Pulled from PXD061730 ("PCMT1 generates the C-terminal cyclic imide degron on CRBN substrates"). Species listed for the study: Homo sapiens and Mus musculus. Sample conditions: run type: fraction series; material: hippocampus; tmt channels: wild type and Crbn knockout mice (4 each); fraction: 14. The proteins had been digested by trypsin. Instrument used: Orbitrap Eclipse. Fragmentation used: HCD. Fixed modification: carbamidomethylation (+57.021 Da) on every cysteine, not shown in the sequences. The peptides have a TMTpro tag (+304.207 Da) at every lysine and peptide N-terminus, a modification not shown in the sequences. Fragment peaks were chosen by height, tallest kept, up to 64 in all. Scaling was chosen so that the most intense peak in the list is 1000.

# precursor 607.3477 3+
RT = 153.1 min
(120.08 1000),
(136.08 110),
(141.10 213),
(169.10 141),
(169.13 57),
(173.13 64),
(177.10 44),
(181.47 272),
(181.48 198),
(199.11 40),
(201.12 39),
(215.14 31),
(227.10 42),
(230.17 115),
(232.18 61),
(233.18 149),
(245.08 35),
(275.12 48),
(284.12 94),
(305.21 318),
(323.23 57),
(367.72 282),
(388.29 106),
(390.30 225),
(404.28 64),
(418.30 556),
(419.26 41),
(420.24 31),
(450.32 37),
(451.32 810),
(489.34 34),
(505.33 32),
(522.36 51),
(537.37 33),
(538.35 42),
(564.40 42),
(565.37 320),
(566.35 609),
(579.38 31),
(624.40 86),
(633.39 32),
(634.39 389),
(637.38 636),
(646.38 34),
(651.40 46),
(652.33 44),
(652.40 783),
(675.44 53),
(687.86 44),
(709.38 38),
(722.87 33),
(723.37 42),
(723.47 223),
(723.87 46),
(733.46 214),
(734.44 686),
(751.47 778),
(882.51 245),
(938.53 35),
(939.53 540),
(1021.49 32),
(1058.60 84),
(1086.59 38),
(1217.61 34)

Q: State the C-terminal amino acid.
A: Lysine, symbol K.

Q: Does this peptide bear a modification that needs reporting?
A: None.

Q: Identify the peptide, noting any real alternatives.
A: IFSVMGFPADK - secure, 99%

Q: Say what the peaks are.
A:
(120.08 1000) [F immonium],
(136.08 110) [?],
(141.10 213) [int PA-CO],
(169.10 141) [int PA],
(169.13 57) [?],
(173.13 64) [?],
(177.10 44) [?],
(181.47 272) [?],
(181.48 198) [?],
(199.11 40) [?],
(201.12 39) [?],
(215.14 31) [?],
(227.10 42) [?],
(230.17 115) [?],
(232.18 61) [?],
(233.18 149) [?],
(245.08 35) [?],
(275.12 48) [?],
(284.12 94) [int PAD],
(305.21 318) [whole tag],
(323.23 57) [?],
(367.72 282) [y(4)²⁺],
(388.29 106) [?],
(390.30 225) [a(1)],
(404.28 64) [?],
(418.30 556) [b(1)],
(419.26 41) [?],
(420.24 31) [?],
(450.32 37) [?],
(451.32 810) [y(1)],
(489.34 34) [?],
(505.33 32) [?],
(522.36 51) [?],
(537.37 33) [a(2)],
(538.35 42) [?],
(564.40 42) [?],
(565.37 320) [b(2)],
(566.35 609) [y(2)],
(579.38 31) [?],
(624.40 86) [a(3)],
(633.39 32) [?],
(634.39 389) [b(3)-H2O],
(637.38 636) [y(3)],
(646.38 34) [?],
(651.40 46) [?],
(652.33 44) [?],
(652.40 783) [b(3)],
(675.44 53) [?],
(687.86 44) [?],
(709.38 38) [?],
(722.87 33) [?],
(723.37 42) [?],
(723.47 223) [a(4)],
(723.87 46) [?],
(733.46 214) [b(4)-H2O],
(734.44 686) [y(4)],
(751.47 778) [b(4)],
(882.51 245) [b(5)],
(938.53 35) [y(6)],
(939.53 540) [b(6)],
(1021.49 32) [?],
(1058.60 84) [a(7)],
(1086.59 38) [b(7)],
(1217.61 34) [?]

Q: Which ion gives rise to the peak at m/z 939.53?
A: The signal at m/z 939.53 corresponds to b(6), namely the first 6 residues (IFSVMG), charge 1+.

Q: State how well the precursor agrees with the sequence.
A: The error is +0.7 ppm relative to the theoretical m/z of 607.3473.

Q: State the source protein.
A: Cyclin-dependent kinase 19 (CDK19, Q9BWU1, Homo sapiens), residues 255 to 265; it is shared, with other genes numbering 1.